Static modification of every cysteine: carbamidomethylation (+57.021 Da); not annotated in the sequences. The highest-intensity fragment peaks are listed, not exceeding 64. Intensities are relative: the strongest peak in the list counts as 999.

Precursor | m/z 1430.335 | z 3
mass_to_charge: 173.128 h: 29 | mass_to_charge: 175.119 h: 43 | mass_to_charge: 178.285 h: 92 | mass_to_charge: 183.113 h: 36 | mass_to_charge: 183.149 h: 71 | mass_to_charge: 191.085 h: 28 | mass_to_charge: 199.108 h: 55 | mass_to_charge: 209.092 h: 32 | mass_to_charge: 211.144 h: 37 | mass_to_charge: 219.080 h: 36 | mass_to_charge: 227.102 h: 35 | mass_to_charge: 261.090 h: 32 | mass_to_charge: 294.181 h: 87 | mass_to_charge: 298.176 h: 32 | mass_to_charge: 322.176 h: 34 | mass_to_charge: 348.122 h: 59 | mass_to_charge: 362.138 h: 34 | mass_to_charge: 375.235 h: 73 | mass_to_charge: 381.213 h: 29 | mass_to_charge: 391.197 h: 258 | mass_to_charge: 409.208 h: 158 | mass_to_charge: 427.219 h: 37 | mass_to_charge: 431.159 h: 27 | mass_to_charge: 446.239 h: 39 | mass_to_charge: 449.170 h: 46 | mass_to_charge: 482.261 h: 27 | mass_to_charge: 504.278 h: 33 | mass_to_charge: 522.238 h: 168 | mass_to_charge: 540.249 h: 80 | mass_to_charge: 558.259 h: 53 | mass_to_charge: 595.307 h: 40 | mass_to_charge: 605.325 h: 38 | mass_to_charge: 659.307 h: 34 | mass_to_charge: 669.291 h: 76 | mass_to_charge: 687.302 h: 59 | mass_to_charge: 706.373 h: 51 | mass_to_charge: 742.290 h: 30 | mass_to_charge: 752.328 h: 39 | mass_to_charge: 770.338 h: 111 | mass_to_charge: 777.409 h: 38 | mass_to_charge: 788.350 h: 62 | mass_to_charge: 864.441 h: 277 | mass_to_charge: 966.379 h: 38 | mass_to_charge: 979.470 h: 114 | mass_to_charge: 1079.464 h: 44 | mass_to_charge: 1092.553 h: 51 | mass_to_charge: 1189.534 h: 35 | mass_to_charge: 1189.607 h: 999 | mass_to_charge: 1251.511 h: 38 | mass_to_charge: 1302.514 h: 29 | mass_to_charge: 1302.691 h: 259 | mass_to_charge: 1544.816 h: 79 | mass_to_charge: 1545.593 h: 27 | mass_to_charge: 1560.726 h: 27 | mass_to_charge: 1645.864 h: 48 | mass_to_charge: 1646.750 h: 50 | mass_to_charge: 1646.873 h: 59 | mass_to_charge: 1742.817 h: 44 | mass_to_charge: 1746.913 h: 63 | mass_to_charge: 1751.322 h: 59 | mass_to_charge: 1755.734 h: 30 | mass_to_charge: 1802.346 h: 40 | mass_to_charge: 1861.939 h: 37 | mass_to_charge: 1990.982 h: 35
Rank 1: EPISMETPIGDDEDSHLGDFIEDTTLELPLDSATTESLR
Confidence in the match: 0.99
Modified residues: none
Intensity explained: 76%
Cleavages seen: 21 of 38
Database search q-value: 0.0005
From protein: RNA polymerase sigma factor RpoD (rpoD, P00579)
Position in protein: 503-541
Species: Escherichia coli
Precursor neutral mass: 4287.983 Da
Peak labels:
175.119: y1
375.235: y3
504.278: y4
605.325: y5
706.373: y6
777.409: y7
864.441: y8
979.470: y9
1092.553: y10
1189.607: y11
595.307: y11 2+
1302.691: y12
1544.816: y14
1645.864: y15
1746.913: y16
1861.939: y17
1990.982: y18
1751.322: y32 2+
227.102: b2
427.219: b4
558.259: b5
687.302: b6
788.350: b7
1742.817: y32-NH3 2+
209.092: b2-H2O
322.176: b3-H2O
409.208: b4-H2O
540.249: b5-H2O
669.291: b6-H2O
770.338: b7-H2O
1646.750: b30-H2O 2+
199.108: a2
659.307: a6
183.149: internal PI-CO
191.085: internal SM-CO
211.144: internal PI
219.080: internal SM
261.090: internal ME
298.176: internal PIS
348.122: internal SME
362.138: internal MET
449.170: internal SMET
1646.873: y15 M+1

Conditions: In terms of species, the sample is from Escherichia coli. Enzyme used for proteolysis: trypsin. The mass spectrometer was Orbitrap Fusion Lumos.